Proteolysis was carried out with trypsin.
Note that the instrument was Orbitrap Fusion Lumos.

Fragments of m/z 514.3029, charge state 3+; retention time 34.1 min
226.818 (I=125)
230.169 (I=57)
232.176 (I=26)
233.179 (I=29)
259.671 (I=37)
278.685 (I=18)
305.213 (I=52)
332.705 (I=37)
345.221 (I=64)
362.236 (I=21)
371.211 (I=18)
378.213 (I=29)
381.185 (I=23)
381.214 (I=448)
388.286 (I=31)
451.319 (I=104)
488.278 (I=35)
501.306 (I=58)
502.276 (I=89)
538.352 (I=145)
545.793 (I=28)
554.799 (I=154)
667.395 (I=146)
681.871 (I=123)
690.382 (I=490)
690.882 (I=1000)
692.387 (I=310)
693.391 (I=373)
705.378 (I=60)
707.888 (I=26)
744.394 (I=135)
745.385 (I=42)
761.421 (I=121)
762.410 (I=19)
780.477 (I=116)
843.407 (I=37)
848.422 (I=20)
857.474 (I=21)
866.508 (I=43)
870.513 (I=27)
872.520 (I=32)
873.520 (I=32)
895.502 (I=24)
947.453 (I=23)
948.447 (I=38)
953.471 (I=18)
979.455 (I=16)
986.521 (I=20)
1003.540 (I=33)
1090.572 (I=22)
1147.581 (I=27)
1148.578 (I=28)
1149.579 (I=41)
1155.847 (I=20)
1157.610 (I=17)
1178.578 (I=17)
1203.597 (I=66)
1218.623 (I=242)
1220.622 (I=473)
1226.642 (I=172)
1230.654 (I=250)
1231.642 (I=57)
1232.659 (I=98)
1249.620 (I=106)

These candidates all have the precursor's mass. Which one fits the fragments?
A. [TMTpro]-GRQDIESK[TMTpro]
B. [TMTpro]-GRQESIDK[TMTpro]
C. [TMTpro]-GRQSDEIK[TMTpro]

Option A: [TMTpro]-GRQDIESK[TMTpro].

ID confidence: 99%
Identified fragments: [(451.32, "y1 +K[TMTpro]"), (538.35, "y2 +S"), (667.40, "y3 +E"), (780.48, "y4 +I"), (895.50, "y5 +D"), (362.24, "b1 +[TMTpro]-G"), (259.67, "b2^2 +R"), (761.42, "b4 +QD"), (381.21, "b4^2"), (1003.54, "b6 +IE"), (502.28, "b6^2"), (1090.57, "b7 +S"), (545.79, "b7^2"), (501.31, "b2-NH3"), (744.39, "b4-NH3"), (857.47, "b5-NH3"), (986.52, "b6-NH3"), (305.21, "intact tag")]